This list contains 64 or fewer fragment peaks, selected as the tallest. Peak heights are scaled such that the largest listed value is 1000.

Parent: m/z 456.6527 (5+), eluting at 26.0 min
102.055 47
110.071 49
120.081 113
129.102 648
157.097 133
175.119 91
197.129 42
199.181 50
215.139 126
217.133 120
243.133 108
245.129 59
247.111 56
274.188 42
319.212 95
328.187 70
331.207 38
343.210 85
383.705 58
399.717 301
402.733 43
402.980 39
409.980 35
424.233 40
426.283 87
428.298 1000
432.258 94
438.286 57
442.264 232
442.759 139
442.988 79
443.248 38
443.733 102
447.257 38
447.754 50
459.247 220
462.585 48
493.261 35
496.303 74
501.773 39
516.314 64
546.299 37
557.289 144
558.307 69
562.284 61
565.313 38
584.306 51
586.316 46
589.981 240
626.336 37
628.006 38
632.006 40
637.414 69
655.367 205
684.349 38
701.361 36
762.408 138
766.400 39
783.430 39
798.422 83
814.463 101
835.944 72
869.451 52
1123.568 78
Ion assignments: 175.119 -> y_1 +R, 459.247 -> y_3 +FH, 558.307 -> y_4 +V, 655.367 -> y_5 +P, 328.187 -> y_5^2+, 783.430 -> y_6 +Q, 1123.568 -> y_10, 562.284 -> y_10^2+, 626.336 -> y_11^2+ +K, 762.408 -> y_14^2+ +SGK, 835.944 -> y_15^2+ +F, 589.981 -> y_16^3+ +P, 157.097 -> b_2 +GV, 442.264 -> b_13^3+, 766.400 -> y_6-17, 383.705 -> y_6-17^2+, 129.102 -> a_2, 102.055 -> E immonium, 110.071 -> H immonium, 120.081 -> F immonium
Leading candidate: GVELIPFSGKKPAGDQPVFHR
P(correct): 0.50
Next best: GVELLPFSGKKPAGDQPVFHR - 0.50
Precursor neutral mass: 2278.227 Da

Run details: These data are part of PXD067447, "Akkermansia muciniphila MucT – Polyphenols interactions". The sample originates from Akkermansia muciniphila ATCC BAA-835. Proteolysis: trypsin. The spectra come from Orbitrap Exploris 480, and fragmentation was by HCD.